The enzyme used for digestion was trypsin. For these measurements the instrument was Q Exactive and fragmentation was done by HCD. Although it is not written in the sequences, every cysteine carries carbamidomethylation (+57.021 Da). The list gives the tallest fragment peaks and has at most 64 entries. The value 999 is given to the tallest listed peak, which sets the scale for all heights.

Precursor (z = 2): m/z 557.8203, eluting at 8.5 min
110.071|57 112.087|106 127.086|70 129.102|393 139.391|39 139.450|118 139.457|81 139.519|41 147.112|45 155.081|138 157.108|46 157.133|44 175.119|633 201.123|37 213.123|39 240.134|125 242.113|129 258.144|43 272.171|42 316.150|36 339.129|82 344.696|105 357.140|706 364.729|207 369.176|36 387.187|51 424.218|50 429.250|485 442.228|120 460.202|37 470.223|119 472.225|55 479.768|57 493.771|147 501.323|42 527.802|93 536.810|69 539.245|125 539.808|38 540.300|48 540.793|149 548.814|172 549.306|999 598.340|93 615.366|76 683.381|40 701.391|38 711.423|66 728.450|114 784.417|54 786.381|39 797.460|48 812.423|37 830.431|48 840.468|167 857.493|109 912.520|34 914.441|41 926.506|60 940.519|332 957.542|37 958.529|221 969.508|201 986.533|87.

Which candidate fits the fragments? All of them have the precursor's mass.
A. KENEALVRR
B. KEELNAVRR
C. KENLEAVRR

Choose B, KEELNAVRR. How many b and y ions match? 8 for A, 13 for B and 9 for C.

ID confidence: 99%
Assignments: 549.306 (precursor-NH3++), 175.119 (y1+), 429.250 (y7++), 940.519 (b8+), 364.729 (y6++), 969.508 (y8-NH3+), 548.814 (precursor-H2O++), 840.468 (y7-NH3+), 493.771 (y8++), 240.134 (b2-H2O+), 728.450 (y6+), 857.493 (y7+), 112.087 (immonium R-NH3), 598.340 (y5-NH3+), 986.533 (y8+), 615.366 (y5+), 711.423 (y6-NH3+), 784.417 (b7+), 387.187 (b3+), 157.108 (y1-H2O+), 258.144 (b2+), 501.323 (y4+), 369.176 (b3-H2O+), 912.520 (a8+)